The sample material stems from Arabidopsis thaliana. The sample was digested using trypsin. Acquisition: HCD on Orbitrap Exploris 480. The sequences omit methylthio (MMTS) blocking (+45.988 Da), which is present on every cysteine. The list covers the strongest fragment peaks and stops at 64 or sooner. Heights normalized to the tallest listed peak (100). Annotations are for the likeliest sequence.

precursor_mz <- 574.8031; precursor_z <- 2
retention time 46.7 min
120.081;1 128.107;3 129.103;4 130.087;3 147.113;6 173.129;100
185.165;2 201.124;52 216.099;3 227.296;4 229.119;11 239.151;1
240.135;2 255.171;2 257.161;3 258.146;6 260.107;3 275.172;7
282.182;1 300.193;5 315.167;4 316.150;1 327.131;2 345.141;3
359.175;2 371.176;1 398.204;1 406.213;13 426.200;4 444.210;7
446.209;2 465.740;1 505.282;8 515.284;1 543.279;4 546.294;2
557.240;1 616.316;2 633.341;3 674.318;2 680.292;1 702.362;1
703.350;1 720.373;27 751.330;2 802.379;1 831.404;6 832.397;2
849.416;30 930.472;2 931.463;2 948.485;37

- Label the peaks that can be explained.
  y1 +K = 147.113 | y2 +Q = 275.172 | y3 +M = 406.213 | y4 +V = 505.282 | y5 +Q = 633.341 | y6 +S = 720.373 | y7 +E = 849.416 | y8 +V = 948.485 | b2 +SI = 201.124 | b3 +V = 300.193 | y1-H2O = 129.103 | y1-NH3 = 130.087 | y2-H2O = 257.161 | y2-NH3 = 258.146 | y5-NH3 = 616.316 | y6-H2O = 702.362 | y6-NH3 = 703.350 | y7-H2O = 831.404 | y7-NH3 = 832.397 | y8-H2O = 930.472 | y8-NH3 = 931.463 | y8-H2O++ = 465.740 | b3-H2O = 282.182 | a2 = 173.129 | internal-SQ = 216.099 | internal-VE = 229.119 | internal-MQ = 260.107 | internal-SQV = 315.167 | internal-VES = 316.150 | internal-ESQ-H2O = 327.131 | internal-ESQ = 345.141 | internal-QVM = 359.175 | internal-VESQ = 444.210 | internal-SQVM = 446.209

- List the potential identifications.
  SIVESQVMQK
Conf.: 99%